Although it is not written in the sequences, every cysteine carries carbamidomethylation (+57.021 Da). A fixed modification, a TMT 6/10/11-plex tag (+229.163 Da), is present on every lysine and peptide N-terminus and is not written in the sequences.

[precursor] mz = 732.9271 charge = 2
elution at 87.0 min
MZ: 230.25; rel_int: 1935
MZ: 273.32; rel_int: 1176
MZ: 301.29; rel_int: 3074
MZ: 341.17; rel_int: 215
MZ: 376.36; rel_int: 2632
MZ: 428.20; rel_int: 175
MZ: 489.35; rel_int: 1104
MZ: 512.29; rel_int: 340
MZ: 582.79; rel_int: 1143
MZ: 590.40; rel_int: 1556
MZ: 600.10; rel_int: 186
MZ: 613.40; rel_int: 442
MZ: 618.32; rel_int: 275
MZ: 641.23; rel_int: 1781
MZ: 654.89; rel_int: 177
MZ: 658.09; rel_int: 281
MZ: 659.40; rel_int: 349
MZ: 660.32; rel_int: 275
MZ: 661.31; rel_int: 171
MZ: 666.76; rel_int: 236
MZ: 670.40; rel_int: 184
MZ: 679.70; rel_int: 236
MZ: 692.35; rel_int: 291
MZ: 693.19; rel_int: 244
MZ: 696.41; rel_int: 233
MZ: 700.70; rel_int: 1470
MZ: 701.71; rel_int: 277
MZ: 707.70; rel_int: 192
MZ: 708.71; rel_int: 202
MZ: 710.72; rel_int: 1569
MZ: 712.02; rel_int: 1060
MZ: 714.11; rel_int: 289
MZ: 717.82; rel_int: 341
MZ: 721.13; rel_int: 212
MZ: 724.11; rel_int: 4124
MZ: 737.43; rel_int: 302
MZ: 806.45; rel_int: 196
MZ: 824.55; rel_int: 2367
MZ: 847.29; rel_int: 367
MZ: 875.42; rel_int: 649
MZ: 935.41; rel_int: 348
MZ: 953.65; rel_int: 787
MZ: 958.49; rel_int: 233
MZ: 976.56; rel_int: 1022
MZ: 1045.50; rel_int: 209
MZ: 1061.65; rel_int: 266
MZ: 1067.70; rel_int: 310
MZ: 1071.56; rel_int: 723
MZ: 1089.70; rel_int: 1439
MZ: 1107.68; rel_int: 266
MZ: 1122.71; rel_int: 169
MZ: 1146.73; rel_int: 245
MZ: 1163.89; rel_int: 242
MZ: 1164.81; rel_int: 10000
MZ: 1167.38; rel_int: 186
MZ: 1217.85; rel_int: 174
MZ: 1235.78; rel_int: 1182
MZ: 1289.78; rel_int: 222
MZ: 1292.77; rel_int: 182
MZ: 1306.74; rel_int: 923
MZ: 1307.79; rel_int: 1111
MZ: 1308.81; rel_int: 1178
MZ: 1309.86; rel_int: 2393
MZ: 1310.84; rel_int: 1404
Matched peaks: 376.36 (y(1) +K); 489.35 (y(2) +I); 590.40 (y(3) +T); 737.43 (y(4) +F); 824.55 (y(5) +S); 953.65 (y(6) +E); 1067.70 (y(7) +N); 1164.81 (y(8) +P); 582.79 (y(8)^2+); 301.29 (b(1) +A); 512.29 (b(3) +PN); 641.23 (b(4) +E); 875.42 (b(6) +SF); 976.56 (b(7) +T); 1089.70 (b(8) +I); 1146.73 (y(8)-H2O); 958.49 (b(7)-H2O); 1071.56 (b(8)-H2O); 273.32 (a(1)); 613.40 (a(4)); 1061.65 (a(8)); 724.11 (parent-H2O^2+)
Match: APNESFTIK
Estimated probability: 0.99
Runners-up: none found
PTMs: only the fixed ones
Elemental formula: C61[13C]8H111N13[15N]2O19
Bond coverage: 8 of 8
From protein: Deoxynucleoside triphosphate triphosphohydrolase SAMHD1 (PAPYR_517, A0ABQ8UY94)
Protein positions: 441-449
Protein's organism: Paratrimastix pyriformis

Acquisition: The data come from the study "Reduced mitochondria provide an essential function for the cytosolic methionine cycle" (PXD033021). Sample organism: Paratrimastix pyriformis. Sample conditions: material: cells; tmt channels: differential centrifugation subcellular fractions (LOPIT). The digestion used trypsin. Fragmentation was carried out by CID, with Orbitrap Fusion as the instrument. The fragment scans are low resolution (about ±0.5 m/z).